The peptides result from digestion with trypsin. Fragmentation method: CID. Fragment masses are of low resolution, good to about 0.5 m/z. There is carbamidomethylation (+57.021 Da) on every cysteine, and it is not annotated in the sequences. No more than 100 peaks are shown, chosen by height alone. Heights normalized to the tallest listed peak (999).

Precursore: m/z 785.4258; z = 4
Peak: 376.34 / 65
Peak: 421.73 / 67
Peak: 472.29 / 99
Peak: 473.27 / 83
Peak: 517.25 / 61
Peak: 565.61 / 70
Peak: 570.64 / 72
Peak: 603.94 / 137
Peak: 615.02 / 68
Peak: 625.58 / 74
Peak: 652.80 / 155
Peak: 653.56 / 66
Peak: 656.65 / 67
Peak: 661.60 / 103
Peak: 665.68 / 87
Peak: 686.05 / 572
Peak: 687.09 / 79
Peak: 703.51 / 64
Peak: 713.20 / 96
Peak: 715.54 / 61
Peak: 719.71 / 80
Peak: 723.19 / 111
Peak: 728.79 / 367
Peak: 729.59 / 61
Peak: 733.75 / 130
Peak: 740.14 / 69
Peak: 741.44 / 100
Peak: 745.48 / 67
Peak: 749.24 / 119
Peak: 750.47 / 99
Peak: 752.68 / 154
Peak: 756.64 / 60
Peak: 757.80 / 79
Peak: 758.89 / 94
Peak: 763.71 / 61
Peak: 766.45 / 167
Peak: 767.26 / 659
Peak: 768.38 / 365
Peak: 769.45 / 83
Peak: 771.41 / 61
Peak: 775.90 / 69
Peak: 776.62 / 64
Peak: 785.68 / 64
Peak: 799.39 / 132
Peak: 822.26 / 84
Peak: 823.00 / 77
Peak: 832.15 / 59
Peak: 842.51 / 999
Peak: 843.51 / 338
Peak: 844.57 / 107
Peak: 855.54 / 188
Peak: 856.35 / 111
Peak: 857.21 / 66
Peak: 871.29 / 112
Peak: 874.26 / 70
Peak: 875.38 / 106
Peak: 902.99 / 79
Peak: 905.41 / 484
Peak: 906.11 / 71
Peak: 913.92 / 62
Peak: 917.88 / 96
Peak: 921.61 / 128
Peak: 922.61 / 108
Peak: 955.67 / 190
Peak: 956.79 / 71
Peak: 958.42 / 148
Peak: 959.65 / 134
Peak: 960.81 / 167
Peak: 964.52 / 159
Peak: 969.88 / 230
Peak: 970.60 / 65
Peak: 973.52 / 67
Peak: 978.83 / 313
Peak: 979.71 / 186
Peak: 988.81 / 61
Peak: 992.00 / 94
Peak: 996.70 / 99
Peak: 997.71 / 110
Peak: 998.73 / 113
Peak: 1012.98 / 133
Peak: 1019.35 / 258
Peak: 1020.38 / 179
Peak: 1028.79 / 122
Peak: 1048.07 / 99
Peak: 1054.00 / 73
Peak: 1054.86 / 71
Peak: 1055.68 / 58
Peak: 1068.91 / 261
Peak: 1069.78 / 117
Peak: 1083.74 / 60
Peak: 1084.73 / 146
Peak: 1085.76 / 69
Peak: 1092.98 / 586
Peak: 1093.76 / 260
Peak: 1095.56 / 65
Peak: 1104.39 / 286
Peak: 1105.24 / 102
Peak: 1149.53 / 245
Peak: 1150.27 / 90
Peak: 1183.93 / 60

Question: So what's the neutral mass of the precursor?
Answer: Neutral mass: 3137.674 Da; formula: (m/z − 1.00728) × 4.

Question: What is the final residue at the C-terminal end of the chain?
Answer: That is lysine (K).

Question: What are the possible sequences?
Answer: ARIGITHFAQSELGDIVFVELPEVGAEIK
P(correct): 0.99

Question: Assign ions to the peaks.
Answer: y(8) (842.51), b(20)++ (1092.98), b(19)+++ (686.05), b(17)++ (905.41), b(20)+++ (728.79), y(8) isotope (843.51), b(18)++ or y(18)++ (978.83), y(9) (955.67), b(16)++ (855.54), y(10) (1084.73), b(7) (749.24), b(14)++ (741.44), y(9) isotope (956.79), y(10) isotope (1085.76), y(7) (745.48), b(10) (1095.56), y(5) (517.25)